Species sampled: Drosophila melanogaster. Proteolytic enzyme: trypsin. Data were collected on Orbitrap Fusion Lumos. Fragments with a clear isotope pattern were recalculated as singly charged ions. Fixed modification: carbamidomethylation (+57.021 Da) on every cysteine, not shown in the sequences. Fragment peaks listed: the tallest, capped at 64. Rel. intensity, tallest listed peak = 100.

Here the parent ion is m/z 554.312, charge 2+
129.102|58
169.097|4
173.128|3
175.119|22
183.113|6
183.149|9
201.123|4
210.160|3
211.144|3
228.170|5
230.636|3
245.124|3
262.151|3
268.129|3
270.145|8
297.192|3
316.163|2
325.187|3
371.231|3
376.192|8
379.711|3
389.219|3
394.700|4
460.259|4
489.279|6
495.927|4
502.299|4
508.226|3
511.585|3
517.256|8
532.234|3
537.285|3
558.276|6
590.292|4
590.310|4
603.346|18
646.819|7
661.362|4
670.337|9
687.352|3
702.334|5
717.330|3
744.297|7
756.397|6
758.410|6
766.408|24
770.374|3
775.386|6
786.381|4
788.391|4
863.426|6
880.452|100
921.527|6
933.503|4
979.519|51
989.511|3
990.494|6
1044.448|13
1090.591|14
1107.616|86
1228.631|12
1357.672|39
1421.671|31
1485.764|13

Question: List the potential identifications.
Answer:
- KVNYTLVDR [high, 99%]

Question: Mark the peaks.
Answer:
y(1)	175.12
y(3)	389.22
y(4)	502.30
y(5)	603.35
y(6)	766.41
y(7)	880.45
y(8)	979.52
b(2)	228.17
b(8)	933.50
y(7)-NH3	863.43
b(2)-H2O	210.16
b(2)-NH3	211.14
b(3)-NH3	325.19
parent	1107.62

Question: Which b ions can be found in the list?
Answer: b2 and b8.

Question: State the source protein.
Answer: UDP-glucose 4-epimerase (Gale, Q9W0P5), residues 294 to 302.

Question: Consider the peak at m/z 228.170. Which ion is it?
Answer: m/z 228.170, ion b(2), the first 2 residues (KV), charge 1+.

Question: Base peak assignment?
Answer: The annotation at m/z 880.452 is y(7), which stands for the last 7 residues (NYTLVDR), charge 1+.